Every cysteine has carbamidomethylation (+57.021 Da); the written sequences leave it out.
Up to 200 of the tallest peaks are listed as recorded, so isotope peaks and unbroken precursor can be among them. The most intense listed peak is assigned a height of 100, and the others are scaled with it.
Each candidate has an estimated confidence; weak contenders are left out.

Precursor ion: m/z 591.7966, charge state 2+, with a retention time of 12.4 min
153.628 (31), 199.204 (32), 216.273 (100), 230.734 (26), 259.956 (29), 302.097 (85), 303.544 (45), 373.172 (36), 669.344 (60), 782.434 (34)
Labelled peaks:
y6: 669.344
y7 +I: 782.434
b3 +ADD: 302.097
Peptide candidates:
#1 ADDVINVSGHR, probability 90%
PTMs: none | Formula: C48H79N17O18 | Calculated mass: 1181.5789 Da | Mass error: -0.2 ppm | Explained intensity: 37% | Backbone bonds with an ion: 3 of 10 | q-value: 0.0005 | Source protein: acetate--CoA ligase (H312_00033, A0A059F595) | Species: Anncaliia algerae | Neutral mass: 1181.579 Da

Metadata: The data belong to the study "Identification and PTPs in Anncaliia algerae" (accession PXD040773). Source species: Anncaliia algerae. Peptides were produced with trypsin as the protease. Run on Q Exactive HF, fragmented with HCD.